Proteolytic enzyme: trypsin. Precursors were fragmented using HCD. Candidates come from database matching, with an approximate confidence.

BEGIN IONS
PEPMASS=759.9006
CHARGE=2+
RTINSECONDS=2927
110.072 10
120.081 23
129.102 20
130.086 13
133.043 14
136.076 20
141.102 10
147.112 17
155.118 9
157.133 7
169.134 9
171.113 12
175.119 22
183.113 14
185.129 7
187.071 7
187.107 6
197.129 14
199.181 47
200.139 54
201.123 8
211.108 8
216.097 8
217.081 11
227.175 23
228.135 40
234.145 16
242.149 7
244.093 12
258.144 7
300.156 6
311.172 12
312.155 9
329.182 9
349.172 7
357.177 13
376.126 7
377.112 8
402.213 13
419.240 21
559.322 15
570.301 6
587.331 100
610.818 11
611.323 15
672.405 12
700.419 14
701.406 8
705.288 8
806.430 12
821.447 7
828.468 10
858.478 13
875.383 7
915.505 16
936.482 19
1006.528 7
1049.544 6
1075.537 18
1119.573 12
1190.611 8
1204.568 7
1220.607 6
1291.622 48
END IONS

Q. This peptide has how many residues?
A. The peptide is 14 residues long.

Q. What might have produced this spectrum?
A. NITANFGEIGQNIK (prob. 99%)

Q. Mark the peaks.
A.
m/z 120.08: immonium F
m/z 129.10: y1-H2O
m/z 130.09: y1-NH3
m/z 147.11: y1
m/z 200.14: a2
m/z 211.11: b2-NH3
m/z 228.14: b2
m/z 300.16: int. GEI
m/z 311.17: b3-H2O
m/z 312.16: b3-NH3
m/z 329.18: b3
m/z 357.18: int. GEIG
m/z 559.32: y5
m/z 672.41: y6
m/z 858.48: y8
m/z 1119.57: y10
m/z 1190.61: y11

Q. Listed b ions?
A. b2 and b3.